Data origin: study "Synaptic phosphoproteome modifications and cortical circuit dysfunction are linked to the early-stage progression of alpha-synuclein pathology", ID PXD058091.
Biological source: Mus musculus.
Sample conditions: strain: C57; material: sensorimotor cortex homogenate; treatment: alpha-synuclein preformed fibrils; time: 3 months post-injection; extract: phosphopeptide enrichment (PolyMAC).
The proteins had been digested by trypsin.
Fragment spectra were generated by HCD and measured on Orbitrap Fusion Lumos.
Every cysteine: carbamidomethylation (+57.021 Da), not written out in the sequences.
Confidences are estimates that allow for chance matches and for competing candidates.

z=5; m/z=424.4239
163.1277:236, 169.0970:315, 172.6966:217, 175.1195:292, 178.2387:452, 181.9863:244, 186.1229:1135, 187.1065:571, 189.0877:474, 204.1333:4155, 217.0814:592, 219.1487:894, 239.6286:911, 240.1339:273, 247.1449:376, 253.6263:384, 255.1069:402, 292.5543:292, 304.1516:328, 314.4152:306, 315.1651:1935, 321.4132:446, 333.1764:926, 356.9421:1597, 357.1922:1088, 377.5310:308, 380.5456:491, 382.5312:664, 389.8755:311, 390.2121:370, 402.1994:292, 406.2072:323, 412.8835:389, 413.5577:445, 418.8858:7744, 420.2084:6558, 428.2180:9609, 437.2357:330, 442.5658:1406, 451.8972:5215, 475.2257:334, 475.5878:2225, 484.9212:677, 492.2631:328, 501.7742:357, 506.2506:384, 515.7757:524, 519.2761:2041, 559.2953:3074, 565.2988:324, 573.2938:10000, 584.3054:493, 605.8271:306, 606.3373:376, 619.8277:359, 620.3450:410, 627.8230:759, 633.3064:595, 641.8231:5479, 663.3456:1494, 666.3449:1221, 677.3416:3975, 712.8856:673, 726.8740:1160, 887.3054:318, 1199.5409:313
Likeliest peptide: DRPHEGTRPVHAVFVSEGK (confidence 99%)
Mods: none | Error: +3.1 ppm | Intensity explained: 65% | Source protein: Coronin-1A (Coro1a, O89053) | Residues: 215-233 | Order not shown by the fragments: D1-H4, E5-V10, G18-K19
Fragment matches:
186.1229  y2-H2O
187.1065  y2-NH3
189.0877  int(SE-CO)
204.1333  y2
217.0814  int(SE)
219.1487  int(VF-CO)
247.1449  int(VF)
253.6263  b4++
255.1069  b2-NH3
315.1651  y3-H2O
333.1764  y3
382.5312  b10+++
402.1994  y4-H2O
420.2084  y4
428.2180  b11+++
451.8972  b12+++
484.9212  b13+++
506.2506  b4
519.2761  y5
573.2938  b10++
633.3064  b11-NH3++
641.8231  b11++
666.3449  y6
677.3416  b12++
726.8740  b13++